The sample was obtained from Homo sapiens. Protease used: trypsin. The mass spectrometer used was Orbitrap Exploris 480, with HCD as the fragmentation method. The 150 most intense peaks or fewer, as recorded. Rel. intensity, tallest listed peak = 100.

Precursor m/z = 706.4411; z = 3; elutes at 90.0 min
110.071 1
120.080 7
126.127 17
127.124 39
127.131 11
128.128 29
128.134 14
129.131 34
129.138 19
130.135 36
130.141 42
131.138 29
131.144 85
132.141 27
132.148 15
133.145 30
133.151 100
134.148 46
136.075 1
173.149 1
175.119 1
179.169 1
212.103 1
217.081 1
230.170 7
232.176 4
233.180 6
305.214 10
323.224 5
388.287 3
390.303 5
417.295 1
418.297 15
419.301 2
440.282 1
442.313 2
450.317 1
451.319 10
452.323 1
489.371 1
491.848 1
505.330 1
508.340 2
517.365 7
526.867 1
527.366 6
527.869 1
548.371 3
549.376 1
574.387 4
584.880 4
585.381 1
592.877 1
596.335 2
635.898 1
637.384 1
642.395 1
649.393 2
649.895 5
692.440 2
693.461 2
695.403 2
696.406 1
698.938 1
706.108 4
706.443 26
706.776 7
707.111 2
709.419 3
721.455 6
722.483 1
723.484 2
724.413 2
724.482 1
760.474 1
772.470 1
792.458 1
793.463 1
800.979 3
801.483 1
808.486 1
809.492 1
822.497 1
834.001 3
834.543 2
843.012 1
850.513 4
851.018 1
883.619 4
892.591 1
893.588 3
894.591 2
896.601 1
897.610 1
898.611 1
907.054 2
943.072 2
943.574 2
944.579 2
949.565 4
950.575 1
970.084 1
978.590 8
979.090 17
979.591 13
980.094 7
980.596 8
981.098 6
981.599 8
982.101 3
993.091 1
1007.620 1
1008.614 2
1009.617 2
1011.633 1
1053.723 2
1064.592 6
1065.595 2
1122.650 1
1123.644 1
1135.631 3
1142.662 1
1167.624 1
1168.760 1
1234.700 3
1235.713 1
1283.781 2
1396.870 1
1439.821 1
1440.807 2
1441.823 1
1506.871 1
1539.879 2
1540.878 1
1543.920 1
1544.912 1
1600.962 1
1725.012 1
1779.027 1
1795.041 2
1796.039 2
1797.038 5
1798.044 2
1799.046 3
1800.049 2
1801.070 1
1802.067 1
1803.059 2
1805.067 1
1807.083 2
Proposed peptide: (+304.21)-LVGFIDDAVK(+304.21)K(+304.21), 0.99
Precursor error: -3.0 ppm; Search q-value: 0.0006; Protein match: Apolipoprotein B-100 (APOB, P04114); Location: 2393-2403; Residues the ladder does not order: none
Marked peaks: 451.319 (y1); 883.619 (y2); 442.313 (y2^2); 491.848 (y3^2); 1053.723 (y4); 527.366 (y4^2); 1168.760 (y5); 584.880 (y5^2); 1283.781 (y6); 642.395 (y6^2); 1396.870 (y7); 698.938 (y7^2); 1543.920 (y8); 772.470 (y8^2); 1600.962 (y9); 800.979 (y9^2); 850.513 (y10^2); 418.297 (b1); 517.365 (b2); 574.387 (b3); 721.455 (b4); 834.543 (b5); 949.565 (b6); 1064.592 (b7); 1135.631 (b8); 1234.700 (b9); 834.001 (b10^2); 390.303 (a1); 489.371 (a2); 693.461 (a4); 706.443 (parent^3); 120.080 (imm F); 305.214 (intact tag); 126.127 (reporter ion); 127.124 (reporter ion); 127.131 (reporter ion); 128.128 (reporter ion); 128.134 (reporter ion); 129.131 (reporter ion); 129.138 (reporter ion); 130.135 (reporter ion); 130.141 (reporter ion); 131.138 (reporter ion); 131.144 (reporter ion); 132.141 (reporter ion); 132.148 (reporter ion); 133.145 (reporter ion); 133.151 (reporter ion); 134.148 (reporter ion); 419.301 (b1 M+1); 452.323 (y1 M+1); 527.869 (y4^2 M+1); 585.381 (y5^2 M+1); 706.776 (parent^3 M+1); 707.111 (parent^3 M+2); 801.483 (y9^2 M+1); 851.018 (y10^2 M+1); 950.575 (b6 M+1); 1065.595 (b7 M+1); 1235.713 (b9 M+1); 1544.912 (y8 M+1)